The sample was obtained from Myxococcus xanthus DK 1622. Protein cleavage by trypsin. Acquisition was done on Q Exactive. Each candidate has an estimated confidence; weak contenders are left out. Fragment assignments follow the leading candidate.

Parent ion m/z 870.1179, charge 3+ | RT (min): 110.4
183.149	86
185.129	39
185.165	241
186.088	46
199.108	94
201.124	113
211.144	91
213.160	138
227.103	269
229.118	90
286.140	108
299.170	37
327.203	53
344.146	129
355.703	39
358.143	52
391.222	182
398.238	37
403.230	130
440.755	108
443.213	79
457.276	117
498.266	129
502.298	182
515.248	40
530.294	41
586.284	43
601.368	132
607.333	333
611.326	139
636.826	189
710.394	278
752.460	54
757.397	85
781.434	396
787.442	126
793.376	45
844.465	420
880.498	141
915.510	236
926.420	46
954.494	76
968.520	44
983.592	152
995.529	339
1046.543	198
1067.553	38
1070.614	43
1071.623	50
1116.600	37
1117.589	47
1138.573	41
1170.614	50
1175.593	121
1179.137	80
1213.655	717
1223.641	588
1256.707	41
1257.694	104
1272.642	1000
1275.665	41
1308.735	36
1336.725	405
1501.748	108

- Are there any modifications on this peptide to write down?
  None to report.

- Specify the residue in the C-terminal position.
  Arginine, symbol R.

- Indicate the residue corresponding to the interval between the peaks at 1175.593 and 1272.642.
  The gap amounts to 97.049; the matching residue is proline (P) at residue mass 97.053.

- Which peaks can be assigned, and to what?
  internal-LP-CO = 183.15, internal-VL-CO = 185.17, internal-PE-CO = 199.11, internal-DL-CO = 201.12, internal-LP = 211.14, internal-VL = 213.16, internal-PE = 227.10, internal-DL = 229.12, internal-AVD = 286.14, internal-DLD = 344.15, b7++ = 355.70, internal-PEM = 358.14, b8++ = 391.22, y3 = 403.23, b9++ = 440.76, internal-VDLD = 443.21, b10++ = 498.27, y4 = 502.30, y5 = 601.37, b6 = 611.33, y11++ = 636.83, b7 = 710.39, b8 = 781.43, y6 = 787.44, y7 = 844.47, b9 = 880.50, y8 = 915.51, b10 = 995.53, y9 = 1046.54, y10 = 1175.59, b12 = 1223.64, y11 = 1272.64, a13 = 1308.74, b13 = 1336.73

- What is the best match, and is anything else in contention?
  NTRPAAVAVDLDLPEMAGWVVLDR [very likely]

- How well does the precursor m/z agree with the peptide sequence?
  The calculated m/z equals 870.1232; accordingly, the error equals -6.1 ppm.